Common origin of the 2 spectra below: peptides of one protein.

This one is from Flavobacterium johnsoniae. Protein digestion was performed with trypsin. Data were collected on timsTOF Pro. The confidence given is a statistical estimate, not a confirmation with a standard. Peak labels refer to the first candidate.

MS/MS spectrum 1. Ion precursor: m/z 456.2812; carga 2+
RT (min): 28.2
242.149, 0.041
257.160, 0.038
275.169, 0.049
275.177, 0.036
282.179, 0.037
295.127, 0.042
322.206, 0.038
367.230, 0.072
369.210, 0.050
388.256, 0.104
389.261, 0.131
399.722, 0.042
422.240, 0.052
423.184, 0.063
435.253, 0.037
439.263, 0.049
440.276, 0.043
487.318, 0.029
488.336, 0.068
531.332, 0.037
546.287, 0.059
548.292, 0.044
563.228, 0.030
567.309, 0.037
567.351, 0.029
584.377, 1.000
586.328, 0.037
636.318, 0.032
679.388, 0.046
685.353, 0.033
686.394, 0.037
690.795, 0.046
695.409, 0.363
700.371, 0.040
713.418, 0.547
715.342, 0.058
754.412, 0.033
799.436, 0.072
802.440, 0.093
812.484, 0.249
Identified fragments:
mz,ion
242.15,int LQ
257.16,y2-H2O
275.17,y2
388.26,y3
487.32,y4
567.35,y5-NH3
584.38,y5
695.41,y6-H2O
713.42,y6
812.48,y7
Likeliest peptide: VVEPVLQK
Certainty: very high, 99%
Other possibilities: none close

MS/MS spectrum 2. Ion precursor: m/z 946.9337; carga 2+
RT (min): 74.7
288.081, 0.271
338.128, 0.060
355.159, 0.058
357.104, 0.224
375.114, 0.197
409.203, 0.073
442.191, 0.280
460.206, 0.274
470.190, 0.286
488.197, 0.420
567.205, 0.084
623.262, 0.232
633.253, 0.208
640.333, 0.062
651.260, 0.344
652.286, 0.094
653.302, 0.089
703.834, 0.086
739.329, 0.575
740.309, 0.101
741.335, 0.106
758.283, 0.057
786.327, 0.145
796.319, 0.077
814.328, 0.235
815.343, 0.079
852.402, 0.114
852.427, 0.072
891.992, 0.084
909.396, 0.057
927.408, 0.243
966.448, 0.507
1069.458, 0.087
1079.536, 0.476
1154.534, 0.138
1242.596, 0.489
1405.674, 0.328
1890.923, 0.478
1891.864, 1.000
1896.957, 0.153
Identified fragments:
mz,ion
288.08,b3
357.10,b4-H2O
375.11,b4
409.20,y3
460.21,a5
470.19,b5-H2O
488.20,b5
623.26,a6
633.25,b6-H2O
651.26,b6
652.29,y5
739.33,y6
786.33,a7
796.32,b7-H2O
814.33,b7
852.40,y7
909.40,b8-H2O
927.41,b8
966.45,y8
1079.54,y9
1154.53,b10
1242.60,y10
1405.67,y11
Likeliest peptide: DGDSIYYINLSQDDFK
Certainty: very high, 99%
Other possibilities: none close

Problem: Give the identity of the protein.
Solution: Phosphoribosylformylglycinamidine synthase (purL, A0A1J7BM76).

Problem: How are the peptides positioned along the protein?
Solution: VVEPVLQK (756-763), DGDSIYYINLSQDDFK (764-779).

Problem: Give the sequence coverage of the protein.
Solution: The peptides include 24 of the 1221 residues of the protein (2%).